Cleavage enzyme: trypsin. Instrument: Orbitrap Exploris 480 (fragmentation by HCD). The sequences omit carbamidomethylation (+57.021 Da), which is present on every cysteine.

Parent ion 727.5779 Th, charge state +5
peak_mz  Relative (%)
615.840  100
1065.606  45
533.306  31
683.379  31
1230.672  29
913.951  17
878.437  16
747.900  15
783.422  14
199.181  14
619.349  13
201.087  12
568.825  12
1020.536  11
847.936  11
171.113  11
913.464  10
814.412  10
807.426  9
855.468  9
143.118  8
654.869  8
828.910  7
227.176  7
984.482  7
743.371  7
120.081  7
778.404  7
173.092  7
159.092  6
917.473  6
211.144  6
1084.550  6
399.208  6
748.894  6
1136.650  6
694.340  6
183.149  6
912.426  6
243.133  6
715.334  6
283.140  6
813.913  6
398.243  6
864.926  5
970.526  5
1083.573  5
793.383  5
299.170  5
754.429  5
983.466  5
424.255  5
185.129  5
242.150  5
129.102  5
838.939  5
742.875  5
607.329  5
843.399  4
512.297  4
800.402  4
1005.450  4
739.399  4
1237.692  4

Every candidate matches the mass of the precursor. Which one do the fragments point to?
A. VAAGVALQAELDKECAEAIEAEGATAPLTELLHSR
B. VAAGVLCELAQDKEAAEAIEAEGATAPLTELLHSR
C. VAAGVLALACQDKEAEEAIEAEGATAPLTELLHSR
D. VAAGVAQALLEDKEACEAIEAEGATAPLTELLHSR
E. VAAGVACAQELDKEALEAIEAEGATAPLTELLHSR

B

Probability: 0.99
Ions assigned:
  143.118 a2
  171.113 b2
  173.092 int AT
  183.149 int PL-28
  185.129 int LA
  199.181 int LL-28
  201.087 int EA
  211.144 int PL
  227.176 int LL
  242.150 b3
  243.133 int EL
  299.170 b4
  398.243 b5
  399.208 y3
  512.297 y4
  533.306 y9(2+)
  568.825 y10(2+)
  619.349 y11(2+)
  654.869 y12(2+)
  683.379 y13(2+)
  742.875 b14(2+)
  743.371 b14(2+) 13C
  747.900 y14(2+)
  754.429 y6
  778.404 b15(2+)
  783.422 y15(2+)
  800.402 b8
  813.913 b16(2+)
  814.412 b16(2+) 13C
  838.939 y16-18(2+)
  847.936 y16(2+)
  855.468 y7
  878.437 b17(2+)
  913.951 b18(2+)
  1065.606 y9
  1136.650 y10
  1237.692 y11